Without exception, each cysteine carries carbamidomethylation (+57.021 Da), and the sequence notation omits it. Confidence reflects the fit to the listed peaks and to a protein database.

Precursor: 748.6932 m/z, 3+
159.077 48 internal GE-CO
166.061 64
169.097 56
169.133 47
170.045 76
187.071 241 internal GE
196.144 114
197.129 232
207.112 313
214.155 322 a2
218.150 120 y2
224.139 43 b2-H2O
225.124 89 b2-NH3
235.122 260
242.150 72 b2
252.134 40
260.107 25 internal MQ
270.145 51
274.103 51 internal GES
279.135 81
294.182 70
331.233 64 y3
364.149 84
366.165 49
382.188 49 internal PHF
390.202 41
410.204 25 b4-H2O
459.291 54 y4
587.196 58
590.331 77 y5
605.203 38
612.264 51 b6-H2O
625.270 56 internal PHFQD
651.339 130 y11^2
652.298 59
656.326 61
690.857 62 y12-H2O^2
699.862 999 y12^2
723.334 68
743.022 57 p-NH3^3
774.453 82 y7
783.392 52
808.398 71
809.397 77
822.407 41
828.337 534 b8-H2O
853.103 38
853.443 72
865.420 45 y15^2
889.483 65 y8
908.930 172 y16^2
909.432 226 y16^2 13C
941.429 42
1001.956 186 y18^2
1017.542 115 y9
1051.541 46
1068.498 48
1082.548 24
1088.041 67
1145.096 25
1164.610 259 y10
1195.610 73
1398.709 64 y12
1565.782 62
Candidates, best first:
  QIGESDTDPHFQDALMQLAK 0.99
Modifications: none | Theoretical neutral mass: 2243.0528 Da | Error: +2.2 ppm | Intensity explained: 63% | Bond coverage: 13 of 19 | Protein: Talin-1 (TLN1, Q9Y490) | Position in protein: 654-673 | Measured neutral mass: 2243.058 Da

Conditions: The specimen is from Homo sapiens. Sample details: material: peripheral blood mononuclear cell nuclear extract; treatment: none (nuclear proteome); extract: nuclear extract, FASP digest; method: label-free, SAX fractionation; fraction: SAX pH 3. Fragmentation was carried out by HCD.